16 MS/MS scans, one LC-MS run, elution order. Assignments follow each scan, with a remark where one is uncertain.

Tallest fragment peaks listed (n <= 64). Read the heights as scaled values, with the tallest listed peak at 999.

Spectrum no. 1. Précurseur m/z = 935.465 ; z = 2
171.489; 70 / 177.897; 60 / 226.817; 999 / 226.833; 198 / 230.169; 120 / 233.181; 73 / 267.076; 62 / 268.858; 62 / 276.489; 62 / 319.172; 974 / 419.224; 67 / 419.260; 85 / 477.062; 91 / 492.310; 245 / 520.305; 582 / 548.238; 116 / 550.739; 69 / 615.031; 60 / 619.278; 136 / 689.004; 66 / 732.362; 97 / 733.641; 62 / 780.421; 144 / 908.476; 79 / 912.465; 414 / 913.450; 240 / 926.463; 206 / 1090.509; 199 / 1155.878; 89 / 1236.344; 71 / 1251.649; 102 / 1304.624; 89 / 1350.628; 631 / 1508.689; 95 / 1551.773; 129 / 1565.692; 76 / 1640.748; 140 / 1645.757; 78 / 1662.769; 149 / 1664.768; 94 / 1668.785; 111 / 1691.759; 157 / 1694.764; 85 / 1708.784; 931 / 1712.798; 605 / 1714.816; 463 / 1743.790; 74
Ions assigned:
319.172,y3 +GSR
548.238,y6 +GGD
619.278,y7 +A
732.362,y8 +I
1090.509,y12
1350.628,y14 +PY
1508.689,y16 +GT
419.260,b2 +(tmtpro)-GG
520.305,b3 +T
780.421,b5 +PY
908.476,b7 +GA
1251.649,b10 +T(fo)TI
1551.773,b14
492.310,a3
926.463,parent-H2O^2
Possible peptides:
* (tmtpro)-GGTPYGAT(fo)TIAGGDGSR [uncertain]
* (tmtpro)-GGTPYGATT(fo)IAGGDGSR [uncertain]
The site of the modification is ambiguous.

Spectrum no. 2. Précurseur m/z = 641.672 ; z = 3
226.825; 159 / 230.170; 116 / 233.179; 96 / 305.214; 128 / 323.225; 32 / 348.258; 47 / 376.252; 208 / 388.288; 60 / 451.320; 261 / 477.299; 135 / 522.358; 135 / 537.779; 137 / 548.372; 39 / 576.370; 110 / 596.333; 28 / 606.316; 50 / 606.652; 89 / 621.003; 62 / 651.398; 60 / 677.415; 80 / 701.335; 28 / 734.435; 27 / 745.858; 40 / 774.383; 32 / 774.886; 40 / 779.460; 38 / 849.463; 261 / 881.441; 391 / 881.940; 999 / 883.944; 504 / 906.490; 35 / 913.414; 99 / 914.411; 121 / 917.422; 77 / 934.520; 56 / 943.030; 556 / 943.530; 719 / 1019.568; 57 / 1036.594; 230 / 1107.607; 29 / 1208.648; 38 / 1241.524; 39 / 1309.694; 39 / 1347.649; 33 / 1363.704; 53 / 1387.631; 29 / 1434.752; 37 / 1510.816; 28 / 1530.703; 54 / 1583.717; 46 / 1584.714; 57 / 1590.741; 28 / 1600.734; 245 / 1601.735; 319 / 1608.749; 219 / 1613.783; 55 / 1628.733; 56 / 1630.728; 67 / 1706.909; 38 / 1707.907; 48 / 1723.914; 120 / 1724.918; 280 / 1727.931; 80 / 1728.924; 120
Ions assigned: -
Possible peptides: unknown

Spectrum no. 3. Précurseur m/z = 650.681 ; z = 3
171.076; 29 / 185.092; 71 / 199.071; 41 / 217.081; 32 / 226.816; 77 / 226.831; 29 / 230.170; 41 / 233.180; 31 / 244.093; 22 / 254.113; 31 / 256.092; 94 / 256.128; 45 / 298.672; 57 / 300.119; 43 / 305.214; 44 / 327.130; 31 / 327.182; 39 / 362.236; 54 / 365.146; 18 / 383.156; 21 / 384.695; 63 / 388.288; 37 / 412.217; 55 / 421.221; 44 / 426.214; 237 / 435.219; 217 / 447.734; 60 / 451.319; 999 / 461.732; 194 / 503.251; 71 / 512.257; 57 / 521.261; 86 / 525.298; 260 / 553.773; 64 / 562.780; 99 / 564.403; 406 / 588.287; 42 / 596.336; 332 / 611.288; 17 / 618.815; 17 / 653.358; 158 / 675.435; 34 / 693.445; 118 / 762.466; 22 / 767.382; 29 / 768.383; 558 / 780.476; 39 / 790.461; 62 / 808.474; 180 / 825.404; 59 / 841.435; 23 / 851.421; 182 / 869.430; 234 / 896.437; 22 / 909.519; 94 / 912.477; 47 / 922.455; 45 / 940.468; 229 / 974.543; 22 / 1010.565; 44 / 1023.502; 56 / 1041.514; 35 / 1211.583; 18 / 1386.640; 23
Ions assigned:
451.319,y1 +K(tmtpro)
564.403,y2 +I
693.445,y3 +E
808.474,y4 +S(fo)
909.519,y5 +T
1010.565,y6 +T
362.236,b1 +(tmtpro)-G
525.298,b2 +Y
596.336,b3 +A
653.358,b4 +G
768.383,b5 +D
869.430,b6 +T
940.468,b7 +A
1041.514,b8 +T
1386.640,b11 +TS(fo)E
675.435,y3-H2O
790.461,y4-H2O
851.421,b6-H2O
922.455,b7-H2O
1023.502,b8-H2O
841.435,a6
912.477,a7
199.071,internal DT-H2O
217.081,internal DT
244.093,internal AGD
305.214,tag ion
Possible peptides:
* (tmtpro)-GYAGDTATTS(fo)EIK(tmtpro) [favoured]
* (tmtpro)-GYAGDTATT(fo)SEIK(tmtpro) [outside chance]
The site of the modification is ambiguous.

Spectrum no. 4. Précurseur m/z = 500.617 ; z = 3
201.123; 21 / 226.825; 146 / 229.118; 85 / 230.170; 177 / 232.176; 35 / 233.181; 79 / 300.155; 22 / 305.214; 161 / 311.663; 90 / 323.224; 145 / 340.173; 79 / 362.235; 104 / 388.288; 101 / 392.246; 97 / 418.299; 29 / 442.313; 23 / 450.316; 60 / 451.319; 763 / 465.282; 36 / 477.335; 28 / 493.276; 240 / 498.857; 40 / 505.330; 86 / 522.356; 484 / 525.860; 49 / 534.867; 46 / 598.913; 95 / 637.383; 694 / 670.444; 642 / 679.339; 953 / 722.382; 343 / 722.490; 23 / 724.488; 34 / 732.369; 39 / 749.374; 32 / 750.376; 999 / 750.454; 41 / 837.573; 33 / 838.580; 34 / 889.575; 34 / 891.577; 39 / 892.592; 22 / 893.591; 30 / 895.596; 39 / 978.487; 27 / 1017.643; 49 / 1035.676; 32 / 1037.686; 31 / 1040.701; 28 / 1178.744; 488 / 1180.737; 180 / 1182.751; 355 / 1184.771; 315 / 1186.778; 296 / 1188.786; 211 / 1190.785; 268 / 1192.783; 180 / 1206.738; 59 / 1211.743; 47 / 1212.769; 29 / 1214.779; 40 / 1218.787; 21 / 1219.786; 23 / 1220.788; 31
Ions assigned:
451.319,y1 +K(tmtpro)
522.356,y2 +A
637.383,y3 +N(deam)
362.235,b1 +(tmtpro)-G
493.276,b2 +M
679.339,b4 +EG
750.376,b5 +A
978.487,b7 +IN(deam)
505.330,y2-NH3
732.369,b5-H2O
465.282,a2
722.382,a5
201.123,internal IN(deam)-CO
229.118,internal IN(deam)
300.155,internal AIN(deam)
305.214,tag ion
Possible peptides:
* (tmtpro)-GMEGAIN(deam)AK(tmtpro) [secure]
Modified residues: a TMTpro tag on the N-terminus, deamidation on N7 and a TMTpro tag on K9; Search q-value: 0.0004

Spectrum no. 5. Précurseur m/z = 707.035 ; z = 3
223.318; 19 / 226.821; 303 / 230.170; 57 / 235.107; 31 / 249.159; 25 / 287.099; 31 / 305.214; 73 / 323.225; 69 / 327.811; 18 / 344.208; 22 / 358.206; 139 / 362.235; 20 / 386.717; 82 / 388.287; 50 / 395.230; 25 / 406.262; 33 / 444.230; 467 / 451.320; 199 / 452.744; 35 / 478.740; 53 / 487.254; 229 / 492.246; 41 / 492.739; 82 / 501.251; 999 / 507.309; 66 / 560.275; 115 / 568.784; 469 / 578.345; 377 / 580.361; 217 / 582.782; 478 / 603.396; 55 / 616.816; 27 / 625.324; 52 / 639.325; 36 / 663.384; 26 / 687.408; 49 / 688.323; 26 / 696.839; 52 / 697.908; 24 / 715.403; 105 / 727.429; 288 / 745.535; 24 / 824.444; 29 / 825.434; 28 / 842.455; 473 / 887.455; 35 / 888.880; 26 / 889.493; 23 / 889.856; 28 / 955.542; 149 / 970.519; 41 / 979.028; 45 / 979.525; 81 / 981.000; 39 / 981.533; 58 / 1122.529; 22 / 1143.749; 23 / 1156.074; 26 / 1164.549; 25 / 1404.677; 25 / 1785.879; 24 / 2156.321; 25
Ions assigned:
451.320,y1 +K(tmtpro)
580.361,y2 +E
727.429,y3 +F
842.455,y4 +N(deam)
955.542,y5 +I
406.262,b1 +(tmtpro)-T
507.309,b2 +T
578.345,b3 +A
715.403,b4 +H
358.206,b4^2
386.717,b5^2 +G
887.455,b6 +D
444.230,b6^2
501.251,b7^2 +N
1164.549,b8 +Y
582.782,b8^2
639.325,b9^2 +I
696.839,b10^2 +N(deam)
824.444,y4-H2O
825.434,y4-NH3
492.246,b7-H2O^2
492.739,b7-NH3^2
688.323,b10-NH3^2
687.408,a4
287.099,internal GDN
305.214,tag ion
Possible peptides:
* (tmtpro)-TTAHGDNYIN(deam)FEK(tmtpro) [secure]
Modified residues: a TMTpro tag on the N-terminus, deamidation on N10 and a TMTpro tag on K13; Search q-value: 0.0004

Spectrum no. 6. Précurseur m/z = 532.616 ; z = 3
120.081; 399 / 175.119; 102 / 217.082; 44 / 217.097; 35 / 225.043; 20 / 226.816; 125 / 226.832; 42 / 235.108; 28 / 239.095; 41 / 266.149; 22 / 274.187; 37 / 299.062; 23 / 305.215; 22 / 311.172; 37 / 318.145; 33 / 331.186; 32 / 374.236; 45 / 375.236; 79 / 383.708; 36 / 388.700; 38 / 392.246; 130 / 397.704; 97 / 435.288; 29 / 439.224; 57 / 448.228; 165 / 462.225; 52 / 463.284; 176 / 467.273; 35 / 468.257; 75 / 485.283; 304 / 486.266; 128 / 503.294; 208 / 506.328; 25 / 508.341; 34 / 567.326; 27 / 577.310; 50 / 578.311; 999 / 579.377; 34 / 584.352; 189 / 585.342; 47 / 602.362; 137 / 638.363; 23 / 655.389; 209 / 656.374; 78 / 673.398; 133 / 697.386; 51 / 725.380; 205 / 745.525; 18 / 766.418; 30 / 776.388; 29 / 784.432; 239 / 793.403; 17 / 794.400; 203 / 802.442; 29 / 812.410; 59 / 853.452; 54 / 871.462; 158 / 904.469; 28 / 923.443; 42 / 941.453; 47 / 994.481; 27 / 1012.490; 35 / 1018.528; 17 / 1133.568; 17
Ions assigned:
175.119,y1 +R
274.187,y2 +V
375.236,y3 +T
503.294,y4 +Q
602.362,y5 +V
673.398,y6 +A
802.442,y7 +E
871.462,y8 +S(-h2o)
1018.528,y9 +F
1133.568,y10 +D
392.246,b1 +(tmtpro)-S
463.284,b2 +A
578.311,b3 +D
725.380,b4 +F
794.400,b5 +S(-h2o)
923.443,b6 +E
994.481,b7 +A
485.283,y4-H2O
486.266,y4-NH3
584.352,y5-H2O
585.342,y5-NH3
655.389,y6-H2O
656.374,y6-NH3
784.432,y7-H2O
853.452,y8-H2O
776.388,b5-H2O
435.288,a2
697.386,a4
217.097,internal FS(-h2o)
120.081,immonium F
305.215,tag ion
Possible peptides:
* (tmtpro)-SADFS(-h2o)EAVQTVR [uncertain]
* (tmtpro)-SADFSEAVQT(-h2o)VR [outside chance]
* (tmtpro)-SADFSE(-h2o)AVQTVR [outside chance]
The site of the modification is ambiguous.

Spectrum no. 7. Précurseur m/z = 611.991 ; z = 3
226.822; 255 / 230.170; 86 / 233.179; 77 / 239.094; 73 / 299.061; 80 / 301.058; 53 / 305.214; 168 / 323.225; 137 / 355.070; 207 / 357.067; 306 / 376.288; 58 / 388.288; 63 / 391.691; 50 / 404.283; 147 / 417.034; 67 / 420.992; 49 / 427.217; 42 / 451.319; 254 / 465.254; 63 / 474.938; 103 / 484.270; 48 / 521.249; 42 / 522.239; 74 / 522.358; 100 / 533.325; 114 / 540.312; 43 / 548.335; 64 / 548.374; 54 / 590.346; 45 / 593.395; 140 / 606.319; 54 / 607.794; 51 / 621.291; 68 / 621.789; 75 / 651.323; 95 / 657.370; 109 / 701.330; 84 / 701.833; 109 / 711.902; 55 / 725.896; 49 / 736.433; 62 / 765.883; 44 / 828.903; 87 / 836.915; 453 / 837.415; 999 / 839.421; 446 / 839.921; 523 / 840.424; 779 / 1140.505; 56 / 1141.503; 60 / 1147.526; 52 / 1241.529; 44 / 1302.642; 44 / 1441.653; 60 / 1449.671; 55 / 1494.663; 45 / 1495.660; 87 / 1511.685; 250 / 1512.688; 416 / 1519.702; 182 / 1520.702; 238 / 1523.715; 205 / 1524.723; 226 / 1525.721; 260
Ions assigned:
451.319,y1 +K(tmtpro)
522.358,y2 +A
593.395,y3 +A
465.254,y6^2 +NAE(na)
651.323,y9^2 +GWE
404.283,b1 +(tmtpro)-V
533.325,b2 +E
590.346,b3 +G
376.288,a1
606.319,parent-NH3^3
305.214,tag ion
Possible peptides:
* (tmtpro)-VEGWENAEAAK(tmtpro) with a sodium ion in place of a proton (+21.982 Da); the site is not settled [uncertain]

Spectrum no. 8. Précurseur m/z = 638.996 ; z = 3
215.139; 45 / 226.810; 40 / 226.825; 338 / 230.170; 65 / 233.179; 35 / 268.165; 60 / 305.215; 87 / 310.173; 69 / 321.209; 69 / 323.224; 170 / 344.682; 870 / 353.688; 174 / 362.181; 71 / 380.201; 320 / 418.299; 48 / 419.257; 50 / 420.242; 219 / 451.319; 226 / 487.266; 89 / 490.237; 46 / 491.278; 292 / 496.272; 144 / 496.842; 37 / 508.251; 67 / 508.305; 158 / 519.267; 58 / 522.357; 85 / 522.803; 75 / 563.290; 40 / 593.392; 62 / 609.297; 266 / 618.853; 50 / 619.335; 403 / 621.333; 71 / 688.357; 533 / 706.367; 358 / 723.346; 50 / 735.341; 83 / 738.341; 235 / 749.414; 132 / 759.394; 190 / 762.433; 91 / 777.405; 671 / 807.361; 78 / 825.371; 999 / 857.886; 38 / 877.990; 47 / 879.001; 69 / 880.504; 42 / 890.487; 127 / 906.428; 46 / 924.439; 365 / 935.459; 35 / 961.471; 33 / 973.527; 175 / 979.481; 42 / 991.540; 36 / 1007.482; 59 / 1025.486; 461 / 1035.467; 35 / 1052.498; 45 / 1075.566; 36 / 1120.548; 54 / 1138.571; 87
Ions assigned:
508.251,y4
609.297,y5 +T
738.341,y6 +E
825.371,y7 +S
924.439,y8 +V
1025.486,y9 +T
1138.571,y10 +L
420.242,b1 +(tmtpro)-D
491.278,b2 +A
619.335,b3 +Q
706.367,b4 +S
777.405,b5 +A
890.487,b6 +L
991.540,b7 +T
362.181,y3-NH3
490.237,y4-H2O
807.361,y7-H2O
906.428,y8-H2O
1007.482,y9-H2O
688.357,b4-H2O
759.394,b5-H2O
973.527,b7-H2O
749.414,a5
215.139,internal LT
305.215,tag ion
Possible peptides:
* (tmtpro)-DAQSALTVSETT(fo)FGR [probable]
Modified residues: a TMTpro tag on the N-terminus and formylation on T12; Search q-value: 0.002

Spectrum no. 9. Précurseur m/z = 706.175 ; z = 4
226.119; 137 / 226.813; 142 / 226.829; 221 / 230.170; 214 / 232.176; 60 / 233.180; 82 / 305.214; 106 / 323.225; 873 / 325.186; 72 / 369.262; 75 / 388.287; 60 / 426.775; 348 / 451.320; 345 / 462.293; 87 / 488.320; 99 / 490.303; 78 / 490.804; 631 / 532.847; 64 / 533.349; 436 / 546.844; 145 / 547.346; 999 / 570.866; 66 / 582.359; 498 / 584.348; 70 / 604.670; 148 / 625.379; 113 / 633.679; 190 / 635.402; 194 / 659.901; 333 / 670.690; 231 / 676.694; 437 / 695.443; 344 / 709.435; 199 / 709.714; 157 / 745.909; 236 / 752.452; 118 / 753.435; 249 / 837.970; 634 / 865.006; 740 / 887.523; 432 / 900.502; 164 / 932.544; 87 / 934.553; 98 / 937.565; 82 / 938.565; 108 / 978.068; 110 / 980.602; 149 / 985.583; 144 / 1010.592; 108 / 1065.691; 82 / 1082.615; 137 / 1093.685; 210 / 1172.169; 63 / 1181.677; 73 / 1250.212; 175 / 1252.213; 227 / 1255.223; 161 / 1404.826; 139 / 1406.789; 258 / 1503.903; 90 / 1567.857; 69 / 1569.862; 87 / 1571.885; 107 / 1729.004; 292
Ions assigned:
451.320,y1 +K(tmtpro)
752.452,y11^2
1729.004,y13 +PQ
865.006,y13^2
369.262,b1^2 +(tmtpro)-K(tmtpro)
426.775,b2^2 +D
462.293,b3^2 +A
980.602,b4 +G
490.804,b4^2
1093.685,b5 +I
547.346,b5^2
659.901,b7^2 +PQ
932.544,b12^2
753.435,b16^3
1065.691,a5
305.214,tag ion
Possible peptides:
* (tmtpro)-K(tmtpro)DAGIPQILS(fo)FGGHSLIK(tmtpro) [favoured]
* (tmtpro)-K(tmtpro)DAGIPQILSFGGHS(fo)LIK(tmtpro) [outside chance]
The site of the modification is ambiguous.

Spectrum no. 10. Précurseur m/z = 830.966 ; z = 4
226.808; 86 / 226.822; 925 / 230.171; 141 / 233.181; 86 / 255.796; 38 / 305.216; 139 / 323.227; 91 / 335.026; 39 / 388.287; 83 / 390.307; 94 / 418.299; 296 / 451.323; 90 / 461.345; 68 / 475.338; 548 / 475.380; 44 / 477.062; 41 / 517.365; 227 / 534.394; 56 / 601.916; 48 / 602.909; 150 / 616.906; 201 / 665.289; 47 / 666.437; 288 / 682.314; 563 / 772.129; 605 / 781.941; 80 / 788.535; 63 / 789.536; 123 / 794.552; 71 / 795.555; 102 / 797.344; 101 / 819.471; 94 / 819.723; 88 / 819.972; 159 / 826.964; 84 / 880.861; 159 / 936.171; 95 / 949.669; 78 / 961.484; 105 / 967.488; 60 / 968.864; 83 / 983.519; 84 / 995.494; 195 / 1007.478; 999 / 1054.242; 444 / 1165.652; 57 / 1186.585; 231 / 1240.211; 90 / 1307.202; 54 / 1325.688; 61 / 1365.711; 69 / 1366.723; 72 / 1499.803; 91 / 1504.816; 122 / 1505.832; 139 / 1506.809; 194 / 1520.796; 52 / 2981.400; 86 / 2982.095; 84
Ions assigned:
682.314,y5
797.344,y6 +D
1007.478,y8 +PL
995.494,y15^2
1186.585,y18^2 +PWV
418.299,b1 +(tmtpro)-L
517.365,b2 +V
949.669,b3 +K(tmtpro)
475.338,b3^2
616.906,b5^2 +PW
666.437,b6^2 +V
772.129,b13^3
665.289,y5-NH3
390.307,a1
305.216,tag ion
Possible peptides:
* (tmtpro)-LVK(tmtpro)PWVGGYTGK(tmtpro)DPLDNT(fo)YTR [outside chance]
* (tmtpro)-LVK(tmtpro)PWVGGYTGK(tmtpro)DPLDNTYT(fo)R [outside chance]
The site of the modification is ambiguous.

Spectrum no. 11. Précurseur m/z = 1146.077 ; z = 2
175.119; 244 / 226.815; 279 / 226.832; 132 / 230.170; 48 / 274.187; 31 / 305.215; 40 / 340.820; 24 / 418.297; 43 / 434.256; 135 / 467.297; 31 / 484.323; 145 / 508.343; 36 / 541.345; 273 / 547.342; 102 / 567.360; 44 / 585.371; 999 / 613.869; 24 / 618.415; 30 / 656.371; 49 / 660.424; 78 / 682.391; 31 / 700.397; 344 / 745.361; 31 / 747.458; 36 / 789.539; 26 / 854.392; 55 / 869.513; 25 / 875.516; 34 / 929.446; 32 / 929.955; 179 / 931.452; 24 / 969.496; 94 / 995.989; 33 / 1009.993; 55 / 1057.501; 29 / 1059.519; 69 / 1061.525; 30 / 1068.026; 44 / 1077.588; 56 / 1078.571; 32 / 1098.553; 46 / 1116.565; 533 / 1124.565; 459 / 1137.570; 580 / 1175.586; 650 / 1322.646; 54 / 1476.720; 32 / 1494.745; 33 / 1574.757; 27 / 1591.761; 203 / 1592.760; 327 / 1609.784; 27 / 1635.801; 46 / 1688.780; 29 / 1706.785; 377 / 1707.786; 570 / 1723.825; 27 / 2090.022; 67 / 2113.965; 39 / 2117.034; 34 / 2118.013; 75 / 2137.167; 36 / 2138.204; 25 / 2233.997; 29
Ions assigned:
175.119,y1 +R
274.187,y2 +V
484.323,y4 +PI
585.371,y5 +T
700.397,y6 +D
969.496,y9 +PGD
1116.565,y10 +F
929.446,y16^2
434.256,b1 +(tmtpro)-E
547.342,b2 +L
660.424,b3 +L
747.458,b4 +S
875.516,b5 +Q
1175.586,b7 +YD(na)
1322.646,b8 +F
1476.720,b10 +PG
1591.761,b11 +D
1706.785,b12 +D
2117.034,b16
467.297,y4-NH3
567.360,y5-H2O
682.391,y6-H2O
1098.553,y10-H2O
1688.780,b12-H2O
1137.570,parent-NH3^2
305.215,tag ion
1592.760,b11+i
1707.786,b12+i
Possible peptides:
* (tmtpro)-ELLSQYDFPGDDTPIVR with a sodium ion in place of a proton (+21.982 Da) (unlocalised) [probable]

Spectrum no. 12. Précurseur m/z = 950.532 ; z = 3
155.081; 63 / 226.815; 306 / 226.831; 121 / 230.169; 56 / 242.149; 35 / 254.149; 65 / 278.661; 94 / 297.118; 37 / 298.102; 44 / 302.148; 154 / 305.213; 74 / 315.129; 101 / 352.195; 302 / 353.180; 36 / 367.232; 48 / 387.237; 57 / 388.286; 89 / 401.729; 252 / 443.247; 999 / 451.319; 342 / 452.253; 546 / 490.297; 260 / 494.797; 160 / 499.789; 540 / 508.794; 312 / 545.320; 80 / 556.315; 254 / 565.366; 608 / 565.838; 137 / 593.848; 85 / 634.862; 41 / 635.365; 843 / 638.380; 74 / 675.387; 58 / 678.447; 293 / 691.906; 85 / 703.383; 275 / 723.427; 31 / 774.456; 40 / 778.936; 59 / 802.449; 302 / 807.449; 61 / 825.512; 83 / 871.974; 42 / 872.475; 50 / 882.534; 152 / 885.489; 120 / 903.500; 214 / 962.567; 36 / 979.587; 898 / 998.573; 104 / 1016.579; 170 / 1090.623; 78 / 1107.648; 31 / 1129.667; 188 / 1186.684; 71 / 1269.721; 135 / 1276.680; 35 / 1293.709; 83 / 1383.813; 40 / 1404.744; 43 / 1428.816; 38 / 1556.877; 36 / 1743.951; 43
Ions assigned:
451.319,y1 +K(tmtpro)
565.366,y2 +N
678.447,y3 +I
825.512,y4 +F
882.534,y5 +G
979.587,y6 +P
490.297,y6^2
1107.648,y7 +Q
1293.709,y9 +GE
556.315,b2 +(tmtpro)-NH
278.661,b2^2
703.383,b3 +F
352.195,b3^2
802.449,b4 +V
401.729,b4^2
903.500,b5 +T
452.253,b5^2
1016.579,b6 +I
508.794,b6^2
1129.667,b7 +L
1186.684,b8 +G
593.848,b8^2
1428.816,b10 +T(fo)I
1556.877,b11 +Q
778.936,b11^2
807.449,b12^2 +G
871.974,b13^2 +E
962.567,y6-NH3
1090.623,y7-NH3
1276.680,y9-NH3
1404.744,y10-NH3
885.489,b5-H2O
443.247,b5-H2O^2
998.573,b6-H2O
499.789,b6-H2O^2
675.387,a3
774.456,a4
155.081,internal PG
242.149,internal IQ
297.118,internal QGE-H2O
302.148,internal PGF
315.129,internal QGE
305.213,tag ion
872.475,b13^2+i
Possible peptides:
* (tmtpro)-NHFVTILGT(fo)IQGEQPGFINK(tmtpro) [favoured]

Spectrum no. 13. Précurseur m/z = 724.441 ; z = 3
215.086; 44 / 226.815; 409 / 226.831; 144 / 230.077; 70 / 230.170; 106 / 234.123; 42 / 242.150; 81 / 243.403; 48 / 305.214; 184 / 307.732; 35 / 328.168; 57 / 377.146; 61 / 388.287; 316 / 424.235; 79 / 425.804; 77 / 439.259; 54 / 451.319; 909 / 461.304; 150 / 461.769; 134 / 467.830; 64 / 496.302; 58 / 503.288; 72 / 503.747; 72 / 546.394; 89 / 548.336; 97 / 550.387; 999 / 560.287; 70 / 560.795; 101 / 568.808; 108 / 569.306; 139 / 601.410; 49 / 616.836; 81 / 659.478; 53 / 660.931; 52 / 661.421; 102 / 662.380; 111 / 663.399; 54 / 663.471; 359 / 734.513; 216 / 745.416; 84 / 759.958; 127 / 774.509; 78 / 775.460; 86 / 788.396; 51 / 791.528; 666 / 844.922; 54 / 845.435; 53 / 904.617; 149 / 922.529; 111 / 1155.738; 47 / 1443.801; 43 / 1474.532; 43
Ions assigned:
451.319,y1 +K(tmtpro)
550.387,y2 +V
663.471,y3 +I
734.513,y4 +A
791.528,y5 +G
904.617,y6 +L
546.394,b2 +LK(tmtpro)
661.421,b3 +D
775.460,b4 +N
922.529,b5 +F
461.769,b5^2
774.509,y5-NH3
568.808,b7-H2O^2
569.306,b7-NH3^2
230.077,internal DN
242.150,internal LGA
377.146,internal DNF
548.336,internal K(tmtpro)D
662.380,internal K(tmtpro)DN
305.214,tag ion
Possible peptides:
* LK(tmtpro)DNFMTLLGAIVK(tmtpro) [secure]
Modified residues: a TMTpro tag on K2 and a TMTpro tag on K14; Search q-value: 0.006

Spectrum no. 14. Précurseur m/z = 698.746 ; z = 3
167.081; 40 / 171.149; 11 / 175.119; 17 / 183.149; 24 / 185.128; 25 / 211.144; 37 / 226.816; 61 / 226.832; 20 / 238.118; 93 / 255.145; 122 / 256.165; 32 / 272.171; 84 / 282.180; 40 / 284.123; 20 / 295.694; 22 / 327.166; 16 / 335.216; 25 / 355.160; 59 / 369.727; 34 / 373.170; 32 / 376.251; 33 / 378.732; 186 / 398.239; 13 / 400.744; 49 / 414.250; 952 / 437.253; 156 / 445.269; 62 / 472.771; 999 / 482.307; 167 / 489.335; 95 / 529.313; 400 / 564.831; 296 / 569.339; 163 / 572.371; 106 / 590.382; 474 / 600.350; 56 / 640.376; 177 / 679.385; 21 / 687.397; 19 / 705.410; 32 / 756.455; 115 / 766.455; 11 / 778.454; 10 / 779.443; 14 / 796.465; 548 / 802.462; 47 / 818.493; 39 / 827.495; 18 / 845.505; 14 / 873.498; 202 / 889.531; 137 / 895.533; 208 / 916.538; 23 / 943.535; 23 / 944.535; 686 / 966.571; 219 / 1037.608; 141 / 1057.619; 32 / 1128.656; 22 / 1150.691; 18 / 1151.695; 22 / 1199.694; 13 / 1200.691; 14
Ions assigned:
175.119,y1 +R
272.171,y2 +P
482.307,y4 +PL
569.339,y5 +S
640.376,y6 +A
796.465,y8 +VG
895.533,y9 +V
966.571,y10 +A
1037.608,y11 +A
1150.691,y12 +L
376.251,b1 +(tmtpro)-A
489.335,b2 +L
590.382,b3 +T
802.462,b5 +PS(fo)
873.498,b6 +A
944.535,b7 +A
1057.619,b8 +L
1128.656,b9 +A
1199.694,b10 +A
255.145,y2-NH3
679.385,y7-H2O
778.454,y8-H2O
779.443,y8-NH3
572.371,b3-H2O
845.505,a6
916.538,a7
183.149,internal PL-CO
185.128,internal AL
211.144,internal PL
256.165,internal AAL
284.123,internal PS(fo)A
355.160,internal PS(fo)AA
1151.695,y12+i
1200.691,b10+i
Possible peptides:
* (tmtpro)-ALTPS(fo)AALAAVVGASPLPR [probable]
Modified residues: a TMTpro tag on the N-terminus and formylation on S5; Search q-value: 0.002

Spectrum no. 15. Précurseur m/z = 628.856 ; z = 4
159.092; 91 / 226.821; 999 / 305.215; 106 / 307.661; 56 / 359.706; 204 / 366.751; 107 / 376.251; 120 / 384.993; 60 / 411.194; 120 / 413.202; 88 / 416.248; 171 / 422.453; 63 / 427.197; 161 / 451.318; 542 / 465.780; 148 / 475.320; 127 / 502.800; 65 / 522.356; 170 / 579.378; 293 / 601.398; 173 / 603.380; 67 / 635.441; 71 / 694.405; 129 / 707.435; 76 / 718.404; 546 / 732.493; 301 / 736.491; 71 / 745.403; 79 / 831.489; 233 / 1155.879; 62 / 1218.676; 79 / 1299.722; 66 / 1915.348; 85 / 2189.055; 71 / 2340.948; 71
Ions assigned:
451.318,y1 +K(tmtpro)
522.356,y2 +A
579.378,y3 +G
694.405,y4 +N(deam)
376.251,b1 +(tmtpro)-A
475.320,b2 +V
603.380,b3 +Q
718.404,b4 +D
831.489,b5 +L
413.202,internal PSIN(deam)
305.215,tag ion
Possible peptides:
* (tmtpro)-AVQDLVASLMTSPSIN(deam)GAK(tmtpro) selected as M+1 [probable]
Modified residues: a TMTpro tag on the N-terminus, deamidation on N16 and a TMTpro tag on K19

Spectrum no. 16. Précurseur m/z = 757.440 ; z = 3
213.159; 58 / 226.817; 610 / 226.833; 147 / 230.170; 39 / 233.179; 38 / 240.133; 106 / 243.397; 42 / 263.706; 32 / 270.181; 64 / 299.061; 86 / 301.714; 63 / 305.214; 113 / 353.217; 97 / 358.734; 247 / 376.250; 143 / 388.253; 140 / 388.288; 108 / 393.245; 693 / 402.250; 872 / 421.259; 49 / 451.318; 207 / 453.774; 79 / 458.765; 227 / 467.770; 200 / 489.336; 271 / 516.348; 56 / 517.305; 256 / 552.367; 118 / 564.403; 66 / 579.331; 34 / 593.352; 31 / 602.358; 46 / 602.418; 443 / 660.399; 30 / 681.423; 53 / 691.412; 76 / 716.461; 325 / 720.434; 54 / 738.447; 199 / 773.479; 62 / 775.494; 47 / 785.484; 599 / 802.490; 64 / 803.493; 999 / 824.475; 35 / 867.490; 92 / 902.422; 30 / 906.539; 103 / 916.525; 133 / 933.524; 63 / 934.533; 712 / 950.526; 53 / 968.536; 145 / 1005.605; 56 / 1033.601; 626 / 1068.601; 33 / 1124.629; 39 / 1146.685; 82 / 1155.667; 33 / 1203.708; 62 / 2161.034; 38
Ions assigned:
451.318,y1 +K(tmtpro)
681.423,y3 +FT(-h2o)
738.447,y4 +G
867.490,y5 +E
968.536,y6 +T
1124.629,y8 +GV
376.250,b1 +(tmtpro)-A
489.336,b2 +L
602.418,b3 +L
716.461,b4 +N
803.493,b5 +S
934.533,b6 +M
1033.601,b7 +V
1146.685,b8 +I
1203.708,b9 +G
516.348,y2-H2O
720.434,y4-H2O
950.526,y6-H2O
785.484,b5-H2O
916.525,b6-H2O
775.494,a5
906.539,a6
1005.605,a7
213.159,internal VI
270.181,internal VIG
305.214,tag ion
Possible peptides:
* (tmtpro)-ALLNSMVIGVTEGFT(-h2o)K(tmtpro) [favoured]

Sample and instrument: Enzyme used for proteolysis: trypsin. Analysis was carried out on Orbitrap Fusion Lumos.